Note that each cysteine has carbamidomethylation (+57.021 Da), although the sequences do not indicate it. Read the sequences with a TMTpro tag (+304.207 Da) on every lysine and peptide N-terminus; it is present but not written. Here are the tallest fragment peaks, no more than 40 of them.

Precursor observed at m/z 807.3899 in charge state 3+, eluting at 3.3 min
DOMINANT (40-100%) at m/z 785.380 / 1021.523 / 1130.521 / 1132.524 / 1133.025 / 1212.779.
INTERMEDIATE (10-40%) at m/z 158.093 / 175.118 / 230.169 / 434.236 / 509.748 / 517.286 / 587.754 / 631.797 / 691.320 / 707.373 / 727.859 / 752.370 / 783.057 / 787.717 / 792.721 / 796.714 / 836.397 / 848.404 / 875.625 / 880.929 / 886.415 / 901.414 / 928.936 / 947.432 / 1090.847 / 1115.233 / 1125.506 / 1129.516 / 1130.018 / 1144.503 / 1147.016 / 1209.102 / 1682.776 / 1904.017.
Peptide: SGDRDENSFSLNSSISSSAR
Confidence in the match: tentative, 60%
Peak annotations:
y1	175.118
y7	707.373
y10	1021.523
y17²⁺	928.936
y1-NH3	158.093
y16-H2O	1682.776
b6-NH3	947.432
b10-H2O²⁺	691.320
b13-H2O²⁺	848.404

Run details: Biological source: Homo sapiens. Proteolytic enzyme: trypsin. Spectra were recorded on Orbitrap Astral using HCD fragmentation.